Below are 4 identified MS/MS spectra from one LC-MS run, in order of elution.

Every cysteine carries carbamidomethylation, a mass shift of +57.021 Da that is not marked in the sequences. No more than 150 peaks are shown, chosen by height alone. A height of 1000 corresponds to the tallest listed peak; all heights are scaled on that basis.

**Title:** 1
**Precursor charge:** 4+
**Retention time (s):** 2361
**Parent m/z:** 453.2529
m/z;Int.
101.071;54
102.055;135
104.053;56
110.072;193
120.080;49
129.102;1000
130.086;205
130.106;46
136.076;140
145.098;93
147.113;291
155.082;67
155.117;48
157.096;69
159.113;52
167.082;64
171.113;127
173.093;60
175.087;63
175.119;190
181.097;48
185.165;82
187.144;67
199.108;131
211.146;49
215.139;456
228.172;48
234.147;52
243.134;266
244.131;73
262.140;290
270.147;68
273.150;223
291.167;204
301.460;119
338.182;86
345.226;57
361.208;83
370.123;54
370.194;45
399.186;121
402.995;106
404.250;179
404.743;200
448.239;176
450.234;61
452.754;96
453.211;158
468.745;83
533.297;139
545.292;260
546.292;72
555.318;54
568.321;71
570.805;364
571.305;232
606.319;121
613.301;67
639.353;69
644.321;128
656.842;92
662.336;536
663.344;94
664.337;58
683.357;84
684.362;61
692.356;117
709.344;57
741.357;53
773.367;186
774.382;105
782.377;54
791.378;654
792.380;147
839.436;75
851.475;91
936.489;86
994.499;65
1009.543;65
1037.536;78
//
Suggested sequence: VKPTATAPRPSGTPSVDK selected as M+1
Reliability: 0.99
Order not fixed by the main ion series: V1-K2, P3-T4, P8-T13
Peak annotations: 129.102 = y(1)-H2O, 130.086 = y(1)-NH3, 130.106 = y(1)-H2O isotope, 147.113 = y(1), 211.146 = b(2)-NH3, 228.172 = b(2), 244.131 = y(2)-H2O, 262.140 = y(2), 270.147 = internal PTA, 273.150 = y(5)^2, 291.167 = b(6)-NH3^2, 361.208 = y(3), 399.186 = internal PSVD, 448.239 = y(4), 545.292 = y(5), 546.292 = y(5) isotope, 570.805 = y(11)^2, 571.305 = y(11)^2 isotope, 606.319 = y(12)^2, 656.842 = y(13)^2, 683.357 = y(14)-H2O^2, 692.356 = y(14)^2, 773.367 = y(8)-NH3

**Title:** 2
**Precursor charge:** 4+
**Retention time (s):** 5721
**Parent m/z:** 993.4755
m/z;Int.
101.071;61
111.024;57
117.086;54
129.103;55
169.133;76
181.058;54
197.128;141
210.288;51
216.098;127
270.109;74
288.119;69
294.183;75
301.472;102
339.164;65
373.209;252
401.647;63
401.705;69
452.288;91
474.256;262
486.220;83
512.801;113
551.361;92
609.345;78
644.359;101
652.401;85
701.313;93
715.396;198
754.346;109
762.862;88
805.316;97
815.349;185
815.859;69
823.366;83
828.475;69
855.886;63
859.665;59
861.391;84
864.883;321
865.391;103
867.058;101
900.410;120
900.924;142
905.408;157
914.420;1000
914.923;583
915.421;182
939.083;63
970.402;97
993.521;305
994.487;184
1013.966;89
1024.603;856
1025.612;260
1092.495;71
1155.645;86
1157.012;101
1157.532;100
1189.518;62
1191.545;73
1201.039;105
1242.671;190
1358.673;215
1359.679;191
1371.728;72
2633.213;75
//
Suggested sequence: SSEKEEDAPAQRGEDVVPTGTESQAESMPVIAAVTPEK selected as M+1
Reliability: 0.85
Order not fixed by the main ion series: S1-D7, A8-D15, P18-T21, S23-A25, P29-V30, A33-V34, P36-K38
Peak annotations: 101.071 = imm Q, 129.103 = y(1)-H2O, 169.133 = internal VP-CO, 197.128 = internal VP, 216.098 = internal SQ, 270.109 = internal GTE-H2O, 288.119 = internal GTE, 373.209 = y(3), 474.256 = y(4), 486.220 = internal PTGTE, 512.801 = y(10)^2, 644.359 = y(6), 715.396 = y(7), 805.316 = b(7), 815.349 = b(15)^2, 828.475 = y(8), 855.886 = b(16)-H2O^2, 864.883 = b(16)^2, 865.391 = b(16)^2 isotope, 867.058 = b(25)^3, 905.408 = b(17)-H2O^2, 914.420 = b(17)^2, 914.923 = b(17)^2 isotope, 915.421 = b(17)^2 2nd isotope, 939.083 = b(27)^3, 1024.603 = y(10), 1025.612 = y(10) isotope, 1092.495 = b(21)^2, 1155.645 = y(11), 1157.012 = b(22)^2, 1191.545 = b(23)-H2O^2, 1242.671 = y(12), 1371.728 = y(13)

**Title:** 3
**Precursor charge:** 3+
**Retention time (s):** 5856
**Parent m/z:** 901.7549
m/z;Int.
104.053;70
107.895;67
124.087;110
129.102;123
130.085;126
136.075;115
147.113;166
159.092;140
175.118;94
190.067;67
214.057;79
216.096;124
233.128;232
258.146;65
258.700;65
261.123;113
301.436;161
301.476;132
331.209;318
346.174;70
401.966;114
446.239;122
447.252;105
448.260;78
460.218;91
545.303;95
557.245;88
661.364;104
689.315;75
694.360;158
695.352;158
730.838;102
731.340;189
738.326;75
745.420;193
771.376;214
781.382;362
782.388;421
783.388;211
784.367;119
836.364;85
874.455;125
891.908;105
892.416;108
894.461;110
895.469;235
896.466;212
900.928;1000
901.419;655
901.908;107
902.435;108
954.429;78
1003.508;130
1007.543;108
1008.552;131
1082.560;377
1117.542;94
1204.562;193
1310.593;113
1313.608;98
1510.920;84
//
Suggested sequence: NTDGQGPHIMVYNASNEESIVDGVR selected as M+1
Reliability: 0.98
Order not fixed by the main ion series: N1-T2, D3-I9, M10-Y12, N13-A14, S19-I20, G23-V24
Peak annotations: 104.053 = imm M, 136.075 = imm Y, 175.118 = y(1), 216.096 = b(2), 331.209 = y(3), 446.239 = y(4), 545.303 = y(5), 745.420 = y(7), 874.455 = y(8), 891.908 = y(16)^2, 892.416 = y(16)^2 isotope, 901.419 = parent^3, 1003.508 = y(9), 1117.542 = y(10), 1204.562 = y(11), 1313.608 = b(12)

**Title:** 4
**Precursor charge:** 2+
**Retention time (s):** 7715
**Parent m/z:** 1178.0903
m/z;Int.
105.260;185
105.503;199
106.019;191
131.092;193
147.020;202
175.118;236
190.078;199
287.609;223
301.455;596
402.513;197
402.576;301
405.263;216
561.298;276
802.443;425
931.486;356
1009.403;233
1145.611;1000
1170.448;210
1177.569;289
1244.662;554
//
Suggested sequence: TTFGGSCSAQLVTLELQGESLR selected as M+1
Reliability: 0.90
Order not fixed by the main ion series: T1-L11, T13-L14, L16-Q17, G18-L21
Peak annotations: 175.118 = y(1), 561.298 = y(5), 802.443 = y(7), 931.486 = y(8), 1145.611 = y(10), 1244.662 = y(11)

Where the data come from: The sample was sourced from Sus scrofa domesticus. Cleaved with trypsin. The fragmentation method was HCD, and the measurements were made on Q Exactive HF.